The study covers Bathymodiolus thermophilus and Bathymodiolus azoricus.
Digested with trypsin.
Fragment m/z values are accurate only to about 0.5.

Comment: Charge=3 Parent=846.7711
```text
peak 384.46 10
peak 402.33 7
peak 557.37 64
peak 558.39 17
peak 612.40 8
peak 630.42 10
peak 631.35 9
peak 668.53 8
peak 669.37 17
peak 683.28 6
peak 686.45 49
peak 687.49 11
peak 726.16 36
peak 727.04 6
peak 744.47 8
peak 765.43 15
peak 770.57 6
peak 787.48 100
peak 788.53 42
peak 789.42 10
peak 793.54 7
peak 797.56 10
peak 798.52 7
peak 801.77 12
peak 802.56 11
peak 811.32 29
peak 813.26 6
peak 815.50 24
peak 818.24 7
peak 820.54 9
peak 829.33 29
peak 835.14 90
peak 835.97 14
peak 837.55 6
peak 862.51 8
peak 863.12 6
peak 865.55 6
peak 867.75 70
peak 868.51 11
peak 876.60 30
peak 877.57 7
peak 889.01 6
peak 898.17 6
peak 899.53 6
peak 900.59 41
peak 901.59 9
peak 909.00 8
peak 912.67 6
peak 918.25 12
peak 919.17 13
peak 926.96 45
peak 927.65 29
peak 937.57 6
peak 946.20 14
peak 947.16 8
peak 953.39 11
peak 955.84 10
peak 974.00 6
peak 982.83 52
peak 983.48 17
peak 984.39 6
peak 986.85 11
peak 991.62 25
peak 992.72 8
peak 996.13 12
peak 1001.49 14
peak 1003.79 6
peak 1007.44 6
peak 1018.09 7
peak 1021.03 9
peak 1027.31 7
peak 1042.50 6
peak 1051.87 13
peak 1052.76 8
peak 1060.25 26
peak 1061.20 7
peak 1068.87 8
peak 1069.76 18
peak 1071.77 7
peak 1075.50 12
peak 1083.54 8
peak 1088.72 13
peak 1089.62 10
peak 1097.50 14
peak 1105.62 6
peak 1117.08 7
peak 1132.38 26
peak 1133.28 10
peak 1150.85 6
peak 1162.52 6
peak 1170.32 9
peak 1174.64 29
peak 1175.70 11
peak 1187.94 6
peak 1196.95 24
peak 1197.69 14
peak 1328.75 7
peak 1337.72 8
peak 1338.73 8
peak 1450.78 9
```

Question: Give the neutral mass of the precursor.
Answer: 2537.291 Da = 3 × (m/z − 1.00728).

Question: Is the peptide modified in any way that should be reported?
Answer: None to report.

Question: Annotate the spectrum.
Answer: 557.37 is y5, 686.45 is y6, 787.48 is y7, 900.59 is y8, 1001.49 is y9, 1088.72 is y10, 862.51 is y15++, 898.17 is y16++, 402.33 is b4, 630.42 is b6, 744.47 is b7, 815.50 is b8, 1075.50 is b10, 1174.64 is b11, 1337.72 is b12, 1450.78 is b13, 726.16 is b13++, 876.60 is b16++, 926.96 is b17++, 991.62 is b18++, 1132.38 is b21++, 1196.95 is b22++, 889.01 is y16-H2O++, 946.20 is y17-H2O++, 1060.25 is y19-H2O++, 612.40 is b6-H2O, 867.75 is b16-H2O++, 918.25 is b17-H2O++, 982.83 is b18-H2O++, 669.37 is b12++ or y6-NH3, 558.39 is y5 isotope, 687.49 is y6 isotope, 788.53 is y7 isotope, 901.59 is y8 isotope, 1089.62 is y10 isotope, 1175.70 is b11 isotope, 1338.73 is b12 isotope

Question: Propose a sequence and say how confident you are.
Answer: NSSIEVNAPYVYLSTLTEPLAEK
Conf.: 99%

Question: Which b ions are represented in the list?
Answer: b4, b6, b7, b8, b10, b11, b12, b13, b16, b17, b18, b21 and b22.

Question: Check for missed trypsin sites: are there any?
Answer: No.

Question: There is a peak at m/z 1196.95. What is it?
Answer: The ion b22++ gives the peak at m/z 1196.95; it corresponds to the first 22 residues (NSSIEVNAPYVYLSTLTEPLAE), charge 2+.